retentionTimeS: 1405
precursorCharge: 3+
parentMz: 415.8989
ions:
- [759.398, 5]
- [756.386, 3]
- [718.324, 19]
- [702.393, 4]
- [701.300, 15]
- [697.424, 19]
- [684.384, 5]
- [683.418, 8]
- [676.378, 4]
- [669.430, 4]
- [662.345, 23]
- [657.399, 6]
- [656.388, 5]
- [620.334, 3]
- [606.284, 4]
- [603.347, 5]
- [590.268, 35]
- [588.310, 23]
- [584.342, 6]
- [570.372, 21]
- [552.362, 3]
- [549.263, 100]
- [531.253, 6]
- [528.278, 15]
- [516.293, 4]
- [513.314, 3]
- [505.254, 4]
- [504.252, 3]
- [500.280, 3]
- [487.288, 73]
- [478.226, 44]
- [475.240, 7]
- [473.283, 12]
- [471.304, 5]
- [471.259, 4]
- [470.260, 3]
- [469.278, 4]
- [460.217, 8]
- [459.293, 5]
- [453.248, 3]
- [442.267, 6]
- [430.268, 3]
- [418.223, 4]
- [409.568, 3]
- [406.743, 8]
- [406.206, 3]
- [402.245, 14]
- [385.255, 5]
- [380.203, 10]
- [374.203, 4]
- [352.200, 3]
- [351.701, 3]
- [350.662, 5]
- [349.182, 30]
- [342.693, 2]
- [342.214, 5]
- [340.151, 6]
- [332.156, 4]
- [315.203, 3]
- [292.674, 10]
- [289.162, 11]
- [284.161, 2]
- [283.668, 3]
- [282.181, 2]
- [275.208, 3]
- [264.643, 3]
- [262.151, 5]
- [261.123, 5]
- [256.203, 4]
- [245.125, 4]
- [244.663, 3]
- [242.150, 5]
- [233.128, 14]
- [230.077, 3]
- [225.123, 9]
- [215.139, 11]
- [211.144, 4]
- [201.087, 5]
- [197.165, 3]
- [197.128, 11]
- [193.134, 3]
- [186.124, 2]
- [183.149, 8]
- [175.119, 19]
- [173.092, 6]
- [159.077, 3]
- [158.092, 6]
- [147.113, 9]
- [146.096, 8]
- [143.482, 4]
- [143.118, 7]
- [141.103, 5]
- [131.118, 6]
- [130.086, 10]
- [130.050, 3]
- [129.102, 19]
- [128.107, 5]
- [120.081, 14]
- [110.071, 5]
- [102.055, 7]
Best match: K[Carbamidomethyl]STLPLAESSR (prob. 45%); [Carbamidomethyl]-KSTLPLAESSR (prob. 20%)
The doubt is over which residue is modified.
Precursor neutral mass: 1244.675 Da
Ions assigned for the leading candidate:
- imm(E), 102.055
- y_1-NH3, 158.092
- int(AE-CO), 173.092
- y_1, 175.119
- int(LP-CO), 183.149
- int(TL-H2O), 197.128
- int(AE), 201.087
- int(LP), 211.144
- int(TL), 215.139
- y_2-NH3, 245.125
- y_2, 262.151
- int(PLA), 282.181
- b_5-H2O++, 283.668
- b_5-NH3++, 284.161
- b_5++, 292.674
- y_3-NH3, 332.156
- y_3, 349.182
- b_3, 374.203
- y_7++, 380.203
- a_4, 459.293
- y_4-H2O, 460.217
- b_4-H2O, 469.278
- b_4-NH3, 470.260
- y_4, 478.226
- b_4, 487.288
- y_5-H2O, 531.253
- y_5, 549.263
- b_5, 584.342
- y_6, 662.345
- a_6, 669.430
- b_6, 697.424
- y_7, 759.398

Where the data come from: The biological material was derived from Caenorhabditis elegans. Conditions of this sample: treatment: BS3 cross-linking; dose: 0.5 mM BS3; extract: in-gel trypsin digest of cross-linked bands. The proteins were cleaved with trypsin. What were the spectra measured on? Orbitrap Ascend.